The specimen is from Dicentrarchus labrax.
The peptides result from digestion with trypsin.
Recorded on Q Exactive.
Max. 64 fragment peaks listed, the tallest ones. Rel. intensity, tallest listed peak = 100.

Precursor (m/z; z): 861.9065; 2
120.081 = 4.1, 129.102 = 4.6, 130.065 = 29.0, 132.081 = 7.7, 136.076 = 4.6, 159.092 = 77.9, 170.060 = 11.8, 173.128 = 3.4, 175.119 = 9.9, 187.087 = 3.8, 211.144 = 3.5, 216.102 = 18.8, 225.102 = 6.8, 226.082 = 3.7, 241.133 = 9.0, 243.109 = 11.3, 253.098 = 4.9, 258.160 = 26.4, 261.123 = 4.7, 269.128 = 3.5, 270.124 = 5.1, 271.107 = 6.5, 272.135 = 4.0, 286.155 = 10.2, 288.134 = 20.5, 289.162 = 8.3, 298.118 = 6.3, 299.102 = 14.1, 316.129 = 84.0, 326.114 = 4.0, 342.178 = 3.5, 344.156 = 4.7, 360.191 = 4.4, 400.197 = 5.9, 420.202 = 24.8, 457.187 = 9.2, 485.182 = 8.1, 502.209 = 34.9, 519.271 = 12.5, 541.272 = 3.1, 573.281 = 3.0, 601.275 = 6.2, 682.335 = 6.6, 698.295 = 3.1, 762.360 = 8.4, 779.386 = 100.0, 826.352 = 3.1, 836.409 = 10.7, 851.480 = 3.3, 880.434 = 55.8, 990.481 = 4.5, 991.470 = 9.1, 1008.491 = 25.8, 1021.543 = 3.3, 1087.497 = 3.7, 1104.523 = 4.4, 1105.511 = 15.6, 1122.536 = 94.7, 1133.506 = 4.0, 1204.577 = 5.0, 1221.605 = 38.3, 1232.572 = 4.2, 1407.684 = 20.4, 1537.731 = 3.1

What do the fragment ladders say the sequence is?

Charge 2+ and m/z 861.9065 put the neutral mass of the precursor at 1721.798 Da.

y series, C-terminal residue first, counted from water plus a proton (19.018):
y1 175.119: +156.101 = R
y2 289.162: +114.043 = N
y3 420.202: +131.040 = M
y4 519.271: +99.069 = V
y5 682.335: +163.064 = Y
y6 779.386: +97.051 = P
y7 880.434: +101.048 = T
y8 1008.491: +128.057 = Q
y9 1122.536: +114.045 = N
y10 1221.605: +99.069 = V
y11 1407.684: +186.079 = W
From the last y ion up to MH+: 315.12 = a gap that could be E + W

The b series is read from the N-terminus and starts from a proton (1.007):
b2 316.129: +315.122 = a gap that could be E + W
b3 502.209: +186.080 = W
b4 601.275: +99.066 = V

Together the steps give <315.122>WVNQTPYVMNR, with each open stretch written as its mass.

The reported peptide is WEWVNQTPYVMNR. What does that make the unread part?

Gap 315.122 -> WE (315.122)
Calculated mass 1721.798 Da; observed 1721.798 Da.

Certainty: very strong, 99%
Labelled peaks:
- 175.119: y1 +R
- 289.162: y2 +N
- 420.202: y3 +M
- 519.271: y4 +V
- 682.335: y5 +Y
- 779.386: y6 +P
- 880.434: y7 +T
- 1008.491: y8 +Q
- 1122.536: y9 +N
- 1221.605: y10 +V
- 1407.684: y11 +W
- 316.129: b2 +WE
- 502.209: b3 +W
- 601.275: b4 +V
- 272.135: y2-NH3
- 762.360: y6-NH3
- 990.481: y8-H2O
- 991.470: y8-NH3
- 1104.523: y9-H2O
- 1105.511: y9-NH3
- 1204.577: y10-NH3
- 298.118: b2-H2O
- 698.295: b5-NH3
- 826.352: b6-NH3
- 288.134: a2
- 573.281: a4
- 243.109: internal-NQ
- 258.160: internal-WV-CO
- 261.123: internal-PY
- 286.155: internal-WV
- 342.178: internal-VNQ
- 344.156: internal-NQT
- 360.191: internal-PYV
- 400.197: internal-WVN
- 136.076: immonium Y
- 159.092: immonium W